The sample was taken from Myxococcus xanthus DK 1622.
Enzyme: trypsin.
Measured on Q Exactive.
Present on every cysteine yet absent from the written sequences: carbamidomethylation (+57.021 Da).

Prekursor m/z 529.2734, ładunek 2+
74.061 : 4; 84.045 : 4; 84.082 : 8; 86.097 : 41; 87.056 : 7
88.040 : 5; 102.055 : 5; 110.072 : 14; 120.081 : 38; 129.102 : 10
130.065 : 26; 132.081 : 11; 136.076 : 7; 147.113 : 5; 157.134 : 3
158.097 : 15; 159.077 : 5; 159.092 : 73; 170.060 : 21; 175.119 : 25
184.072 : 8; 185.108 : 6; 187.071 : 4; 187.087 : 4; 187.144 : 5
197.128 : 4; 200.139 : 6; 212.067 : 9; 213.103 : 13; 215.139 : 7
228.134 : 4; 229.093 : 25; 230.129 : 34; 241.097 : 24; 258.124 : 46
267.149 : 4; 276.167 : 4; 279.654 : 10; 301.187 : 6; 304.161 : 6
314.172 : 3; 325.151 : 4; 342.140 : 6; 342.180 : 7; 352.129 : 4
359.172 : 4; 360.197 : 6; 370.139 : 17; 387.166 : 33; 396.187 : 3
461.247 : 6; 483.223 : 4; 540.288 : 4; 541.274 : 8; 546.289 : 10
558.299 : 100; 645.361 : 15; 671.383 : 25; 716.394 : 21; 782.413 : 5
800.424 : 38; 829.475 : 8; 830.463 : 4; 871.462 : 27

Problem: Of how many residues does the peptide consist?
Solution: Number of residues: 10.

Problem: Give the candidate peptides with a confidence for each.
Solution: WAELPTGGAR
Probability: 99%

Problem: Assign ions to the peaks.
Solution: y1+ (175.12) | y4+ (360.20) | y5+ (461.25) | y6+ (558.30) | y6++ (279.65) | y7+ (671.38) | y8+ (800.42) | y9+ (871.46) | b2+ (258.12) | b3+ (387.17) | y6-H2O+ (540.29) | y6-NH3+ (541.27) | y8-H2O+ (782.41) | a2+ (230.13) | a3+ (359.17) | int(TG) (159.08) | int(AEL) (314.17) | imm T (74.06) | imm E-H2O (84.05) | imm L/I (86.10) | imm E (102.06) | imm W (159.09)
Further peaks fit a co-eluting peptide: NNLAVLEER (2+), giving b2+ (229.09) | y2+ (304.16) | b3+ (342.18) | y4+ (546.29) | y5+ (645.36) | y6+ (716.39) | y7+ (829.48)